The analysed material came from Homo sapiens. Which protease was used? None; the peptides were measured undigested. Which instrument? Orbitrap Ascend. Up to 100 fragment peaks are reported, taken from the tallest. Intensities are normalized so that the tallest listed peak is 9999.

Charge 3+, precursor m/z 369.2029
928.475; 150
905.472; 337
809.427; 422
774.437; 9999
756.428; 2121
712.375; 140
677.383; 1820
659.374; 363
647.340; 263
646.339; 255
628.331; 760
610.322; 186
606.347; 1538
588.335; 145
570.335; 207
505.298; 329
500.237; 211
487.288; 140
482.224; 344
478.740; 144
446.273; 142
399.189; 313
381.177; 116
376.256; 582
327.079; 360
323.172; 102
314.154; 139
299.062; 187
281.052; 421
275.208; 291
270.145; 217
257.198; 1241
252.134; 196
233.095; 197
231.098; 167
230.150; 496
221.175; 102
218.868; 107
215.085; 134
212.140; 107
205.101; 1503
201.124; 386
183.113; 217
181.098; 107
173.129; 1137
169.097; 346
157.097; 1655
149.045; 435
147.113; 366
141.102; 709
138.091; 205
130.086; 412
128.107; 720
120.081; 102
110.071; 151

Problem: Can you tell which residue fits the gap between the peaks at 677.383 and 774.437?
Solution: They sit 97.054 apart, and that matches proline (P) (residue mass 97.053).

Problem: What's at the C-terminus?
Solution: K (lysine).

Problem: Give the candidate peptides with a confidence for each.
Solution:
1. VTMPATETKK	99%

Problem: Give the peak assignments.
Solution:
130.086,y1-NH3
141.102,internal-PA-CO
147.113,y1
169.097,internal-PA
173.129,a2
183.113,b2-H2O
201.124,b2
205.101,internal-TM-CO
212.140,internal-TK-H2O
215.085,internal-TM-H2O
230.150,internal-TK
231.098,internal-TE
233.095,internal-TM
252.134,internal-PAT-H2O
257.198,y2-H2O
270.145,internal-PAT
275.208,y2
314.154,b3-H2O
376.256,y3
399.189,internal-PATE
487.288,y4-H2O
500.237,internal-PATET
505.298,y4
588.335,y5-H2O
606.347,y5
628.331,internal-PATETK
659.374,y6-H2O
677.383,y6
756.428,y7-H2O
774.437,y7
905.472,y8

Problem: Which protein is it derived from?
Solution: Melanoma-associated antigen D2 (MAGED2, Q9UNF1), residues 116 to 125.

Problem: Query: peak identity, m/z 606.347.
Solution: The peak at m/z 606.347 is y5: the last 5 residues (TETKK), charge 1+.

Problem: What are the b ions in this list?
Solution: b2.